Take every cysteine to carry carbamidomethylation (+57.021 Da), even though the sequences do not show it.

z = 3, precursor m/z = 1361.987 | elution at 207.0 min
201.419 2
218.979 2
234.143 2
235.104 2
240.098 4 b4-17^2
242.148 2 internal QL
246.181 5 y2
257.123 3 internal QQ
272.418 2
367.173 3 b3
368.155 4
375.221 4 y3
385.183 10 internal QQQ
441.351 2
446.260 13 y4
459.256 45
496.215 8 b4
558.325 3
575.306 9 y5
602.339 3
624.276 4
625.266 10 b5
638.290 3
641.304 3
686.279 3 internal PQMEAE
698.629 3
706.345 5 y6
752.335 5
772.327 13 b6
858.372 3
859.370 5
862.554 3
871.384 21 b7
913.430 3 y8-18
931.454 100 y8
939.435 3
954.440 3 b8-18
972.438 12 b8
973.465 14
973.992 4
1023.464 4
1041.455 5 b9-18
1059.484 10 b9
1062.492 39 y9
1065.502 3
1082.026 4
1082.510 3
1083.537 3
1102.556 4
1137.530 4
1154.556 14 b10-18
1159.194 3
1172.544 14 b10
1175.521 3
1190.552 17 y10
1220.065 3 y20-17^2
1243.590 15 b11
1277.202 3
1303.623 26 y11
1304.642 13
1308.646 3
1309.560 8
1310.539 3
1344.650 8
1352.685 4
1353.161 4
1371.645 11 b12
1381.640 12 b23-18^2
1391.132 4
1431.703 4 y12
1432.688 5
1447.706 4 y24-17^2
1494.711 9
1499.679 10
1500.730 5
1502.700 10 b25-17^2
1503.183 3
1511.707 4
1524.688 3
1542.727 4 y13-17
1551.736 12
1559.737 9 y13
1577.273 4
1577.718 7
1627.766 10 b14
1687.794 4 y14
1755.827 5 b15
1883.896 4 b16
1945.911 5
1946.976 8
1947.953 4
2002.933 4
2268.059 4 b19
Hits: {"TQHEEFVTSLAQQQQQQQQQQQQLQMPQMEAEVK isolated at M+1": "45%", "TQHEEFVTSLAQQQQQQQQQ(+0.98)QQQLQMPQMEAEVK": "15%", "TQHEEFVTSLAQQQQQQQ(+0.98)QQQQQLQMPQMEAEVK": "5%", "TQHEEFVTSLAQQQQQQQQ(+0.98)QQQQLQMPQMEAEVK": "5%"}
Neutral mass: 4082.939 Da (M+1 peak)

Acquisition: Organism: Homo sapiens. Recorded for this sample: material: cell lysate tryptic digest; method: 1D RP UHPLC-MS/MS, 480 min gradient. The digestion used trypsin. How were the ions fragmented? By HCD.